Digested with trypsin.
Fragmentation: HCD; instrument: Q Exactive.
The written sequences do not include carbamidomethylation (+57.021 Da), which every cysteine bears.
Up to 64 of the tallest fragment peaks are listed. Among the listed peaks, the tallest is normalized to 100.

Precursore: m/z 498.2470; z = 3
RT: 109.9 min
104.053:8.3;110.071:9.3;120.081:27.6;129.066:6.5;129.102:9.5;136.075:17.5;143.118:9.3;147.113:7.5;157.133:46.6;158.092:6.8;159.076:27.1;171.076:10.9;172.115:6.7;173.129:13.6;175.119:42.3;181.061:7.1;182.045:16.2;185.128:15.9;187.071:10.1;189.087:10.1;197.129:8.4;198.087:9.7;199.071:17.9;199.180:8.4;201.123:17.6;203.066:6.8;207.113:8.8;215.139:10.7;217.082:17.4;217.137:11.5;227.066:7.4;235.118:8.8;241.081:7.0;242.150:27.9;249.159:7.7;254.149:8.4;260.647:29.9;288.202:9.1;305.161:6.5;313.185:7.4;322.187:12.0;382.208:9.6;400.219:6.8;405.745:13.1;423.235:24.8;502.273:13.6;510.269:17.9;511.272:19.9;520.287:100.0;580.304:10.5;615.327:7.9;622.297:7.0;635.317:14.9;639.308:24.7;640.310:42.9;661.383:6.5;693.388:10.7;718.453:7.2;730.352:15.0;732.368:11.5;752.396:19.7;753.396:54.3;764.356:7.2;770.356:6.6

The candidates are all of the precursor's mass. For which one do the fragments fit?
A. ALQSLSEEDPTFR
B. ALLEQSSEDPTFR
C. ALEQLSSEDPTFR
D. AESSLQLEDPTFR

Answer: A
Number of matched b and y ions: 10 for A, 8 for B, 8 for C and 7 for D.

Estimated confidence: very strong
Peak labels:
* 520.287 = y4
* 157.133 = a2
* 175.119 = y1
* 260.647 = y4++
* 120.081 = Imm-F
* 423.235 = y3
* 185.128 = b2
* 635.317 = y5
* 502.273 = y4-H2O
* 322.187 = y2
* 382.208 = b4-H2O
* 313.185 = b3
* 764.356 = y6
* 158.092 = y1-NH3
* 400.219 = b4
* 305.161 = y2-NH3
Likely co-fragmented peptide: AGILETSFR (2+, m/z 497.27): b2 129.066, b3 242.150, y4 510.269, y5 639.308, y6 752.396